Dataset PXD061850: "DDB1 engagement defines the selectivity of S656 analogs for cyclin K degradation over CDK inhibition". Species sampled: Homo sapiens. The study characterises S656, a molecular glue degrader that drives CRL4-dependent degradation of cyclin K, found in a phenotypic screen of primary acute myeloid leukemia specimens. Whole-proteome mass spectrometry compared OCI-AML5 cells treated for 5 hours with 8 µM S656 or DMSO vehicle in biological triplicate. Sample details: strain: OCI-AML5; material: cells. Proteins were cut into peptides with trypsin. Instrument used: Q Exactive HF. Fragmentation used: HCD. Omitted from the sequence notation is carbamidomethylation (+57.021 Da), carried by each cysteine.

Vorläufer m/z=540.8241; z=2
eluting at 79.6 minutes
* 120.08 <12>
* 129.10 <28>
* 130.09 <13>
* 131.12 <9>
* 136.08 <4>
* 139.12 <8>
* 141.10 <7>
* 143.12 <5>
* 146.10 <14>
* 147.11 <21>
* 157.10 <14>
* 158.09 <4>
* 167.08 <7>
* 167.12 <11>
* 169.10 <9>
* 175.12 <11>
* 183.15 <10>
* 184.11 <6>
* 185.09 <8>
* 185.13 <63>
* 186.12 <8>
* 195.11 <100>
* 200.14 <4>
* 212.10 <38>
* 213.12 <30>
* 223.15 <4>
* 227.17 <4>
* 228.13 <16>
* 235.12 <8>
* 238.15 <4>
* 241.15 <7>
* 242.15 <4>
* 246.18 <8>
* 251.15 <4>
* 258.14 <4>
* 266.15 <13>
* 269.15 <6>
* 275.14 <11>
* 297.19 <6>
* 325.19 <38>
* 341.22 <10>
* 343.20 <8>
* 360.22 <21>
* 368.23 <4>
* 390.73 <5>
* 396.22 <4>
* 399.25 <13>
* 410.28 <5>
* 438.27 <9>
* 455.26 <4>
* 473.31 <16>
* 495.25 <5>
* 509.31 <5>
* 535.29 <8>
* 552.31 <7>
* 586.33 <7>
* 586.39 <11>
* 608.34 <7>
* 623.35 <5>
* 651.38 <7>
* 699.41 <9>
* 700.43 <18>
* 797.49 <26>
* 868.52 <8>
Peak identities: 147.11 is y1 +K; 246.18 is y2 +V; 360.22 is y3 +N; 473.31 is y4 +L; 586.39 is y5 +L; 700.43 is y6 +N; 797.49 is y7 +P; 399.25 is y7++; 868.52 is y8 +A; 213.12 is b2 +[Delta:H(2)C(2)]-VS; 495.25 is b5 +APN; 608.34 is b6 +L; 129.10 is y1-H2O; 130.09 is y1-NH3; 343.20 is y3-NH3; 390.73 is y7-NH3++; 195.11 is b2-H2O; 266.15 is b3-H2O; 185.13 is a2; 141.10 is int. AP-CO; 169.10 is int. AP; 184.11 is int. PN-CO; 200.14 is int. NL-CO; 212.10 is int. PN; 227.17 is int. LL; 228.13 is int. NL; 325.19 is int. PNL; 341.22 is int. NLL; 396.22 is int. APNL; 438.27 is int. PNLL; 455.26 is int. NLLN; 552.31 is int. PNLLN; 651.38 is int. PNLLNV
Best candidate: [Delta:H(2)C(2)]-VSAPNLLNVK
Probability: 85%
Other candidates: other 15%
PTMs: an acetaldehyde adduct on the N-terminus | Theoretical neutral mass: 1079.6339 Da | Matched intensity: 72% | Protein: Ribosome quality control complex subunit NEMF (NEMF, O60524) | Position in protein: 1065-1074 | Protein's organism: Homo sapiens | Observed mass: 1079.634 Da